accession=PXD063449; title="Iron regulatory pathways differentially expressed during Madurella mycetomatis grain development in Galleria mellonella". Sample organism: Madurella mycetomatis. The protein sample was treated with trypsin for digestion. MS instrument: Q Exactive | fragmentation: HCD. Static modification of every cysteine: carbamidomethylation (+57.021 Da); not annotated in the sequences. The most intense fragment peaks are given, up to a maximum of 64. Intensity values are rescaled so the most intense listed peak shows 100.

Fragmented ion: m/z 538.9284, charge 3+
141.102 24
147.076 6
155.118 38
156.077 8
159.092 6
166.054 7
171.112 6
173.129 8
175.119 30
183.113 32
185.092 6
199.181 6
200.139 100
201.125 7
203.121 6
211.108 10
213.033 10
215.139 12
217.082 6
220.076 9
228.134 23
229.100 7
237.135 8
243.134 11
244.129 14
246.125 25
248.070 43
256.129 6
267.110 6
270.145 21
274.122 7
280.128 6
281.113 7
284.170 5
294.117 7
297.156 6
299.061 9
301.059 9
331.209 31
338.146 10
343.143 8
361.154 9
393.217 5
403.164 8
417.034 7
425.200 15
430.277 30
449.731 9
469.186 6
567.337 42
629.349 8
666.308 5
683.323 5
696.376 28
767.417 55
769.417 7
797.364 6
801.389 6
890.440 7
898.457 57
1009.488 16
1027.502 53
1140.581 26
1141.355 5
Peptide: NISCLEMAEHVGVR
How sure: near certain
Lower-ranked matches: nothing close
PTMs: only the fixed ones
Monoisotopic mass: 1613.7654 Da
Precursor mass error: -1.3 ppm
Intensity explained: 71%
Backbone bonds with an ion: 10 of 13
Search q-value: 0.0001
Protein: sphingolipid C(9)-methyltransferase (MMYC01_203310, A0A175W8H5)
Residues: 332-345
Taxon: Madurella mycetomatis
Fragment annotation: IS-CO internal 173.13, y1 175.12, IS-H2O internal 183.11, a2 200.14, IS internal 201.13, b2-NH3 211.11, LE-CO internal 215.14, SC-CO internal 220.08, b2 228.13, HV internal 237.14, LE internal 243.13, CL-CO internal 246.13, SC internal 248.07, EH internal 267.11, CL internal 274.12, y5++ 284.17, b3-H2O 297.16, y3 331.21, AEH internal 338.15, ISC-H2O internal 343.14, ISC internal 361.15, CLE internal 403.16, y4 430.28, y8++ 449.73, MAEH internal 469.19, y5 567.34, y6 696.38, y7 767.42, y8 898.46, y9-H2O 1009.49, y9 1027.50, y10 1140.58